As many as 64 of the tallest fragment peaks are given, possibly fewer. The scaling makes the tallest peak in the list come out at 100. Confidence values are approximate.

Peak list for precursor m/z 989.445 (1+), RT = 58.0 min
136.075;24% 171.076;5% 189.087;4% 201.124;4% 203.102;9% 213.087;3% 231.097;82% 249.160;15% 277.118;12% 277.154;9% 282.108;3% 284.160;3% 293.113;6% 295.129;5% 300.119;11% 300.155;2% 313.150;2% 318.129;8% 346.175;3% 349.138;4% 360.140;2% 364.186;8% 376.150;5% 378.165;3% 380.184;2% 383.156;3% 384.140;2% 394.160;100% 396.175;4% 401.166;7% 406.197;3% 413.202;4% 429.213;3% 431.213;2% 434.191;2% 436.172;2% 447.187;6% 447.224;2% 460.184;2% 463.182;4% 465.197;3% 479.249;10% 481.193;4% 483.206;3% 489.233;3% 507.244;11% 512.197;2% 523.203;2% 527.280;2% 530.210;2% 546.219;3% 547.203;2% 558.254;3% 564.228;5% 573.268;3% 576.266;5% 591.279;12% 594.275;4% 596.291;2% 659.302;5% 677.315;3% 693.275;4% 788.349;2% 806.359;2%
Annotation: 295.13 -> y2, 396.18 -> y3, 483.21 -> y4, 596.29 -> y5, 231.10 -> b2, 394.16 -> b3, 507.24 -> b4, 594.28 -> b5, 277.12 -> y2-18, 378.17 -> y3-18, 465.20 -> y4-18, 489.23 -> b4-18, 576.27 -> b5-18, 677.32 -> b6-18, 806.36 -> b7-18, 203.10 -> a2, 479.25 -> a4, 171.08 -> int(ST-18), 189.09 -> int(ST), 201.12 -> int(IS), 249.16 -> int(YI-28), 277.15 -> int(YI), 293.11 -> int(EY), 300.12 -> int(STE-18), 318.13 -> int(STE), 346.18 -> int(YIS-18), 364.19 -> int(YIS), 406.20 -> int(EYI), 431.21 -> int(ISTE), 136.08 -> imm(Y)
Peptide: TEYISTEF
Match confidence: 0.99
Monoisotopic mass: 988.4389 Da | Intensity explained: 76% | Bonds covered: 5 of 7 | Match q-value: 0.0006 | Taxon: Homo sapiens

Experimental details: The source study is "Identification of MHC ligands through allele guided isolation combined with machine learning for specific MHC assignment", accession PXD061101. Sample species: Homo sapiens. The study tests how the acetonitrile concentration used to elute MHC class I ligands from C18 cartridges changes which ligands are recovered, including modified peptides and allele-specific ligands. Immunoprecipitated MHC eluates from one cell line lysate were split and eluted with 5%, 20%, 35%, 50% acetonitrile or a sequential mix. The data also support a new MHC class I ligand prediction algorithm. Experimental condition: strain: LP-1; material: cell line MHC class I immunopeptides; extract: sequential acetonitrile elution (mix). Enzyme: none (no digestion step). The mass spectrometer used was Q Exactive, with HCD as the fragmentation method.